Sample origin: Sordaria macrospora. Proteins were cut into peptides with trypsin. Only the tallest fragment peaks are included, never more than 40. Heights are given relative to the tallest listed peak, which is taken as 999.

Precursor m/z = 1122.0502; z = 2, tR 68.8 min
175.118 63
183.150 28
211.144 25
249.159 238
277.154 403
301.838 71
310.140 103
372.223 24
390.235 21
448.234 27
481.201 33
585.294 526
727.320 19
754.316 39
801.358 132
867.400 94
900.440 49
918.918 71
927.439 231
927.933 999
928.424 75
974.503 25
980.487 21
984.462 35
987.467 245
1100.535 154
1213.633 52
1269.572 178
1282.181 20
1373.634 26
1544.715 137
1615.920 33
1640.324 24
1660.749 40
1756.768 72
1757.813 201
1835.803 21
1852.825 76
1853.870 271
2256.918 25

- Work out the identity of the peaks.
  175.118  y1
183.150  LP-28 internal
211.144  LP internal
249.159  a2
277.154  b2
310.140  PPD internal
372.223  b3-18
390.235  b3
448.234  y3
481.201  PPDGN internal
585.294  y4
801.358  y6
900.440  y7
918.918  y16-17(2+)
927.439  y16(2+)
987.467  y8
1100.535  y9
1213.633  y10
1544.715  y13
1853.870  y16

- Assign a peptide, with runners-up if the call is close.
  IYLPPDGNC(+57.02)LLSVTDHC(+57.02)LR
Probability correct: 99%

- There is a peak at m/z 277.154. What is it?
  Peak at m/z 277.154, assigned b2: the first 2 residues (IY), charge 1+.

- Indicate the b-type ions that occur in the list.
  b2 and b3.

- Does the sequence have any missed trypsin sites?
  No missed cleavages.

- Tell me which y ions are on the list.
  y1, y3, y4, y6, y7, y8, y9, y10, y13 and y16.